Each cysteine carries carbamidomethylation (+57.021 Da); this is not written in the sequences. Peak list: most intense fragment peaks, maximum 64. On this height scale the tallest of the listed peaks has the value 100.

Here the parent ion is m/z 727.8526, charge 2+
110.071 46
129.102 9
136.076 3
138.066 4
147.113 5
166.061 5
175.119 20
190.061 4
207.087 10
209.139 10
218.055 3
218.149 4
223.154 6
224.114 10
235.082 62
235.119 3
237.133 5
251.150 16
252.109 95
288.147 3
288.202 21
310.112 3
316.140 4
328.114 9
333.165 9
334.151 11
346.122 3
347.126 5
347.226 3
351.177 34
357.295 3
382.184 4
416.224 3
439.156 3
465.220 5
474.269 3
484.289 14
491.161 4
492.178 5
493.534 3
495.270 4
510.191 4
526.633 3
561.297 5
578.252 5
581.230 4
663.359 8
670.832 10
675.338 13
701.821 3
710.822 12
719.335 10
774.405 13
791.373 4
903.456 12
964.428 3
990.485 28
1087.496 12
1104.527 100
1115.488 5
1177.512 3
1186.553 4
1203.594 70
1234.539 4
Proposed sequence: NHVNSEVNSGELR
Estimated confidence: 99%
Modifications: none; Formula: C58H95N21O23; Theoretical neutral mass: 1453.6910 Da; Mass error: -0.2 ppm; Intensity explained: 75%; Bond coverage: 11 of 12
Fragment assignments: 175.12 y1, 288.20 y2, 474.27 y4, 561.30 y5, 675.34 y6, 774.41 y7, 903.46 y8, 990.49 y9, 1104.53 y10, 1203.59 y11, 670.83 y12 2+, 252.11 b2, 351.18 b3, 465.22 b4, 1087.50 y10-NH3, 1186.55 y11-NH3, 235.08 b2-NH3, 333.17 b3-H2O, 334.15 b3-NH3, 224.11 a2, 719.34 p-NH3 2+, 209.14 internal HV-CO, 237.13 internal HV, 110.07 imm. H

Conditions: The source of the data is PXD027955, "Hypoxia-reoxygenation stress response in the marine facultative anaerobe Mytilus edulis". Sample from Mytilus edulis. Recorded for this sample: material: digestive gland mitochondria; extract: phosphoprotein enrichment; treatment: hypoxia-reoxygenation (10 min anoxia, 15 min reoxygenation). The sample was digested using trypsin. Spectra from Q Exactive.